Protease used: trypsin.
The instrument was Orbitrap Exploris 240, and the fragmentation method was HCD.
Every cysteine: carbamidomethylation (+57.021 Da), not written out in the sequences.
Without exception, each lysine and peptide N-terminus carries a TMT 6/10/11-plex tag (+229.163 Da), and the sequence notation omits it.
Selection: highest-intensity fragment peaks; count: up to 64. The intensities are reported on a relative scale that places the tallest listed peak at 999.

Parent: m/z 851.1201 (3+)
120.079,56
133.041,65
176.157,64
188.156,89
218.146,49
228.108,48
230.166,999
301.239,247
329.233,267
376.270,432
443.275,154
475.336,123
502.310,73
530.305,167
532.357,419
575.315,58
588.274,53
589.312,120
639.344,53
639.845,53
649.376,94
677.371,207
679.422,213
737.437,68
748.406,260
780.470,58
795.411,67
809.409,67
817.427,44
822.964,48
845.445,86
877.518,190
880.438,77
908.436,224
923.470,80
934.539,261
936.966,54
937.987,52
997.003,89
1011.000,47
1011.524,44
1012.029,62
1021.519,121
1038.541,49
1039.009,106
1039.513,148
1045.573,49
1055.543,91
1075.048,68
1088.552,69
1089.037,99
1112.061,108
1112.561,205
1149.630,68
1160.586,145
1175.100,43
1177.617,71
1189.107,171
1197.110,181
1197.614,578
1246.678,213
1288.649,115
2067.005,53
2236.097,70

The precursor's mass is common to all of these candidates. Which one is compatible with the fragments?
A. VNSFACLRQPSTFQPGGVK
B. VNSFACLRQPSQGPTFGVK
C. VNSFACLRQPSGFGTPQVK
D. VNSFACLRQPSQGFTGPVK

Answer: B
Count the b and y ions that match: 18 for A, 24 for B, 17 for C and 20 for D.

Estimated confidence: almost certain
Ion assignments:
- 376.270: y1
- 475.336: y2
- 532.357: y3
- 679.422: y4
- 780.470: y5
- 877.518: y6
- 934.539: y7
- 1149.630: y9
- 575.315: y9 2+
- 1246.678: y10
- 937.987: y15 2+
- 1011.524: y16 2+
- 1112.061: y18 2+
- 329.233: b1
- 443.275: b2
- 530.305: b3
- 677.371: b4
- 748.406: b5
- 908.436: b6
- 1021.519: b7
- 1177.617: b8
- 589.312: b8 2+
- 809.409: b12 2+
- 936.966: b15 2+
- 1039.009: b17 2+
- 1088.552: b18 2+
- 1045.573: y8-NH3
- 1160.586: b8-NH3
- 1288.649: b9-NH3
- 301.239: a1
- 502.310: a3
- 649.376: a4
- 880.438: a6
- 845.445: precursor-NH3 3+
- 120.079: Imm-F
- 133.041: Imm-C(cam)
- 230.166: intact tag
- 1012.029: y16 2+ isotope
- 1039.513: b17 2+ isotope
- 1112.561: y18 2+ isotope